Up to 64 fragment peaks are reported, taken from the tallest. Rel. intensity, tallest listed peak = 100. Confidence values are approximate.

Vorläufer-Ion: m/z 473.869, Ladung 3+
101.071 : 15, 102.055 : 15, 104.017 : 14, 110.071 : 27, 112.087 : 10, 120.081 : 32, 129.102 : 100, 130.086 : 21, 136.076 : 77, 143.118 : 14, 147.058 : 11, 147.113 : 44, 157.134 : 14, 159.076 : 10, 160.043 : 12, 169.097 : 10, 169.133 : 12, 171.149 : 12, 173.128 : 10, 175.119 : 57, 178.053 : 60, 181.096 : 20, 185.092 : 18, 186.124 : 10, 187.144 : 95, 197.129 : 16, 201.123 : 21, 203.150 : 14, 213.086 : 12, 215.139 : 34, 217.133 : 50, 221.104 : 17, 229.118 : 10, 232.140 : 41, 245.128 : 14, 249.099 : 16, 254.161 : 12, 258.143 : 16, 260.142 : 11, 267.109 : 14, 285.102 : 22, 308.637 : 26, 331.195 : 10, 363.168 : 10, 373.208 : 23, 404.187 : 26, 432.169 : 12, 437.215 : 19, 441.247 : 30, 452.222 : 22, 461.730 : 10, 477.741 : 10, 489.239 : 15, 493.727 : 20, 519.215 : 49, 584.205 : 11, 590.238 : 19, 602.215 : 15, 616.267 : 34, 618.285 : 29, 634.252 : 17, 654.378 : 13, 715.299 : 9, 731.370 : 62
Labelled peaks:
ion	m/z
y_1 +R	175.12
y_2 +G	232.14
y_4 +GD	404.19
y_5 +D	519.22
y_6 +P	616.27
y_6^2+	308.64
b_2 +M(ox)H	285.10
b_3 +F	432.17
b_5 +SA	590.24
b_2-CH4SO	221.10
int SAV	258.14
imm H	110.07
imm R-NH3	112.09
imm F	120.08
Likeliest peptide: M(ox)HFSAVDPDGDGR
Conf.: confident, 99%
Other contenders: n/a
PTMs: oxidation on M1; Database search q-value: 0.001; Observed mass: 1418.585 Da

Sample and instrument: The origin of the sample is Sus scrofa domesticus. The sample: strain: primary endometrial cells; material: extracellular vesicles from cell culture medium; medium: DMEM without fetal bovine serum. The digest was prepared with trypsin. Recorded on Q Exactive.